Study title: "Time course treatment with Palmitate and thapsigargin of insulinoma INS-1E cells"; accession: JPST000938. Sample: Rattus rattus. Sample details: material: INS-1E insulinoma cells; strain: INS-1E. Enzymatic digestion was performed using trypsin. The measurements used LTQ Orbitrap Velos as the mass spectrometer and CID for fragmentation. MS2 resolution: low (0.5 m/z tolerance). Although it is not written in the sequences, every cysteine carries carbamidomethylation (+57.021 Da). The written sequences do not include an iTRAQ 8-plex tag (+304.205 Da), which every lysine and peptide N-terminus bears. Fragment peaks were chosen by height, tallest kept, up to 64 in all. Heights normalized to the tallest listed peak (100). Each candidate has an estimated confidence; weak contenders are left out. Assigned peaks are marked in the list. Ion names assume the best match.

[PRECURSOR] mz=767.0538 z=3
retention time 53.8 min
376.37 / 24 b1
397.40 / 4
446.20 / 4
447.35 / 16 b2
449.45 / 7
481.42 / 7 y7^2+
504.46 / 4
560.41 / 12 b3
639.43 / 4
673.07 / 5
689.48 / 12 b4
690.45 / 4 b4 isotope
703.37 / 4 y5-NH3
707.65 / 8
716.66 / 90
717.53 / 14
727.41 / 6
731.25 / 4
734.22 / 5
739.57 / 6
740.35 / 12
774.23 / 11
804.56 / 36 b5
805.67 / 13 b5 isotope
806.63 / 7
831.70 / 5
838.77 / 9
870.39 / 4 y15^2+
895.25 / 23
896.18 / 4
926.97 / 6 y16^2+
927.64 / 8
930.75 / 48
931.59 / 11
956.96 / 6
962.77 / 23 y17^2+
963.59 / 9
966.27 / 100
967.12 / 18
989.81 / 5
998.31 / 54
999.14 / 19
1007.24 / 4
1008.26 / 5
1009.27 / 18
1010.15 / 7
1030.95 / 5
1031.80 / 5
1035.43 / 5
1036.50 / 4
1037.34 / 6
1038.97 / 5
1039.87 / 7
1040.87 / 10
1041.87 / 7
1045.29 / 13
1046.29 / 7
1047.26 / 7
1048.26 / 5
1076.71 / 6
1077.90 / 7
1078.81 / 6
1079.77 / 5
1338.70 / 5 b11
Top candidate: AALEDSSGSSELQEIM[+15.9949]RR
Chance of being right: 0.90
PTMs: oxidation on M16 | Molecular formula: C86[13C]7H159N28[15N]O36S | Mass error: -1.4 ppm | Share of listed intensity explained: 20% | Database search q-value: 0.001 | Precursor neutral mass: 2298.140 Da | Residues the ladder does not order: S6-E11, L12-R18